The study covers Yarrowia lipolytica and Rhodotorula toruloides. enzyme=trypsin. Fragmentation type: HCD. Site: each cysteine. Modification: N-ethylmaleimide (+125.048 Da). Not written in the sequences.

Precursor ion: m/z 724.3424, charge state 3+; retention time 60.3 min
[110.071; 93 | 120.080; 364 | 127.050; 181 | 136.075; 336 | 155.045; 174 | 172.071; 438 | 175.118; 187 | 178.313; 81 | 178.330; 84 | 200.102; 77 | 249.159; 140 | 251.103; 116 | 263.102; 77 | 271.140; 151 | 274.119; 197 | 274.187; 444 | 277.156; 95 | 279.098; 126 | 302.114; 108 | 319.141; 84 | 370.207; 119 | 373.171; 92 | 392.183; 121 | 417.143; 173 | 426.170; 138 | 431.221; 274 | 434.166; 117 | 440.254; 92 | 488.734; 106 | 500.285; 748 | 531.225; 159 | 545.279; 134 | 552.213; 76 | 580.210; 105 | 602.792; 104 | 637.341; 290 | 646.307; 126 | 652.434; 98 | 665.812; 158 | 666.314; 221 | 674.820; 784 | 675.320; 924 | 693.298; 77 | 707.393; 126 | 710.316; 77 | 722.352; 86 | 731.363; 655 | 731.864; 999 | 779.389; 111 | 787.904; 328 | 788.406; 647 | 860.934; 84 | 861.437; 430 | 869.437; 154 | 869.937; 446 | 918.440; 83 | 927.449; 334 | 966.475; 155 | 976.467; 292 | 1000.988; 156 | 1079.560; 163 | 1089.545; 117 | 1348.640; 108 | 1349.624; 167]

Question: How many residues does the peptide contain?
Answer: The peptide is 19 residues long.

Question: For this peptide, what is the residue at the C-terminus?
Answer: Arginine, symbol R.

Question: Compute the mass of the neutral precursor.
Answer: 2170.005 Da; that is (m/z − 1.00728) times 3.

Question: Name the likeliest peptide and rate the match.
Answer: GNFDYLLGSDIDHSHPEVR (99%)

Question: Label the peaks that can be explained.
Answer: y1 = 175.118; y2 = 274.187; y4 = 500.285; y5 = 637.341; y7 = 861.437; y7++ = 431.221; y8 = 976.467; y8++ = 488.734; y9 = 1089.545; y9++ = 545.279; y10++ = 602.792; y11++ = 646.307; y12 = 1348.640; y12++ = 674.820; y13++ = 731.363; y14++ = 787.904; y15++ = 869.437; b2 = 172.071; b3 = 319.141; b4 = 434.166; b6 = 710.316; y12-H2O++ = 665.812; y12-NH3++ = 666.314; y13-H2O++ = 722.352; y14-NH3++ = 779.389; y15-NH3++ = 860.934; y16-NH3++ = 918.440; b2-NH3 = 155.045; b3-NH3 = 302.114; b4-NH3 = 417.143; b5-NH3 = 580.210; b6-NH3 = 693.298; int YL-CO = 249.159; int DY-CO = 251.103; int FD = 263.102; int YL = 277.156; int DY = 279.098; int LGSD = 373.171; int DYL = 392.183; int FDY = 426.170; Imm-H = 110.071; Imm-F = 120.080; Imm-Y = 136.075; y12++ 13C = 675.320; y13++ 13C = 731.864

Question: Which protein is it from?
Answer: Putative alpha-amylase (AAT19DRAFT_11993, A0A2T0AEZ2, Rhodotorula toruloides), residues 226 to 244; the same sequence is also encoded elsewhere (other genes: 1).

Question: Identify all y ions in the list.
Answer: y1, y2, y4, y5, y7, y8, y9, y10, y11, y12, y13, y14 and y15.

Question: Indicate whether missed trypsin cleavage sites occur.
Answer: Zero missed sites.

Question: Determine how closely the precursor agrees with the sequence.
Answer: Theory gives m/z 724.3433; the error is then -1.2 ppm.